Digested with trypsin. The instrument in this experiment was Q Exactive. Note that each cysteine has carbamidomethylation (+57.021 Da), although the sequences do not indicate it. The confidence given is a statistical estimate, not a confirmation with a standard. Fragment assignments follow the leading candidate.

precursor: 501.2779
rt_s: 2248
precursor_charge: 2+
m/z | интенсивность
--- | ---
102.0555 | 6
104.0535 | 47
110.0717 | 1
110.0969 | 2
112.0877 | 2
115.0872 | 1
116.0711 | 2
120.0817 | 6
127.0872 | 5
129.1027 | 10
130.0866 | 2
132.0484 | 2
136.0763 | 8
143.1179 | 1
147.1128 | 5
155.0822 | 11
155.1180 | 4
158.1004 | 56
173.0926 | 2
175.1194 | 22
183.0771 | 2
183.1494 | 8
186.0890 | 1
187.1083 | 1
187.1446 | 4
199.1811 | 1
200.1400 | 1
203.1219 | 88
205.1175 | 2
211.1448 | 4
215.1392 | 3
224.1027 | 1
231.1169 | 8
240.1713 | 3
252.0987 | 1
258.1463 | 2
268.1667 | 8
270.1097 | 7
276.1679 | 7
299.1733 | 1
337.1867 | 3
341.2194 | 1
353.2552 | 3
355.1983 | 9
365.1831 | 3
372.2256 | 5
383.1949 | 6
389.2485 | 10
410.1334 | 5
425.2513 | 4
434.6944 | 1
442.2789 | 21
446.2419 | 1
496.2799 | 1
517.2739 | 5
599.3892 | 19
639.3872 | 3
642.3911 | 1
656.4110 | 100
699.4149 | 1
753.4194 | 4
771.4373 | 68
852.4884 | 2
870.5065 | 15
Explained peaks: 175.1194 is y1, 276.1679 is y2, 389.2485 is y3, 599.3892 is y5, 656.4110 is y6, 771.4373 is y7, 870.5065 is y8, 231.1169 is b2, 372.2256 is y3-NH3, 639.3872 is y6-NH3, 852.4884 is y8-H2O, 203.1219 is a2, 127.0872 is int GP-CO, 155.0822 is int GP, 183.1494 is int PI-CO, 187.1446 is int IT-CO, 211.1448 is int PI, 215.1392 is int IT, 268.1667 is int GPI, 270.1097 is int DGP, 383.1949 is int DGPI, 104.0535 is immonium M, 112.0877 is immonium R-NH3
Suggested sequence: MVDGPIITR
How sure: 0.99
Competing matches: nothing close
PTMs: none | Precursor error: +3.7 ppm | Explained intensity: 70% | Bonds covered: 7 of 8 | Residues whose order the peaks leave open: P5-I6